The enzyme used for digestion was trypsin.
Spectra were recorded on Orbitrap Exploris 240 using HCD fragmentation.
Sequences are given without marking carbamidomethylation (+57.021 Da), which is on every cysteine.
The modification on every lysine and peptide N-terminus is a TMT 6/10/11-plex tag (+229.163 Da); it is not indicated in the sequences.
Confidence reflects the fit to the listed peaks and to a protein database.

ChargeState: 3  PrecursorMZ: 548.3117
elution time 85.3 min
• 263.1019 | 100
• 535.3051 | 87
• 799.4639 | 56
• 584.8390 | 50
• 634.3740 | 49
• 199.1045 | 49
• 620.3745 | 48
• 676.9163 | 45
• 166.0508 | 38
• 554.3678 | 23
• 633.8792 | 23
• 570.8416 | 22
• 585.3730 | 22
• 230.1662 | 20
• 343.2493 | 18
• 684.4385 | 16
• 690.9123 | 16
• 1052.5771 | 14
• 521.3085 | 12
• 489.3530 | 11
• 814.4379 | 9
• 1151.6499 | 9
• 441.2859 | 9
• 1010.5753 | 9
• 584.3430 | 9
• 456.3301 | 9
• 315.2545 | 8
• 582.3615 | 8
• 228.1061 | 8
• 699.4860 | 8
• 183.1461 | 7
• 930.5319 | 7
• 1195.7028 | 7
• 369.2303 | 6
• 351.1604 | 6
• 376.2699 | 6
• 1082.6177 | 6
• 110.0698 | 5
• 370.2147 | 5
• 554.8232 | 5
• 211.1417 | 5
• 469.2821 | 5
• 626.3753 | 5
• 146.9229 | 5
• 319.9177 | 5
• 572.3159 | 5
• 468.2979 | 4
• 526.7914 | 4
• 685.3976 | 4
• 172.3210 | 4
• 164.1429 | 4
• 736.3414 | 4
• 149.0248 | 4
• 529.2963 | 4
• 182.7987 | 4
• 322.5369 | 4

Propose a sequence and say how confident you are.
LLEVDNRVVLPM[+15.9949]
Chance of being right: 99%
Close rivals: n/a

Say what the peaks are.
166.0508,y1
263.1019,y2
343.2493,b1
456.3301,b2
585.3730,b3
684.4385,b4
799.4639,b5
535.3051,b7^2
584.8390,b8^2
634.3740,b9^2
690.9123,b10^2
199.1045,y2-CH4SO
1052.5771,b7-NH3
526.7914,b7-NH3^2
1151.6499,b8-NH3
315.2545,a1
183.1461,int LP-CO
211.1417,int LP
370.2147,int NRV
469.2821,int NRVV
230.1662,tag ion

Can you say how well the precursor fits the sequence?
The error is -11.8 ppm, given a calculated m/z of 548.3182.

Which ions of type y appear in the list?
y1 and y2.

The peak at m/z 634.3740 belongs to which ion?
m/z 634.3740, ion b9^2, the first 9 residues (LLEVDNRVV), charge 2+.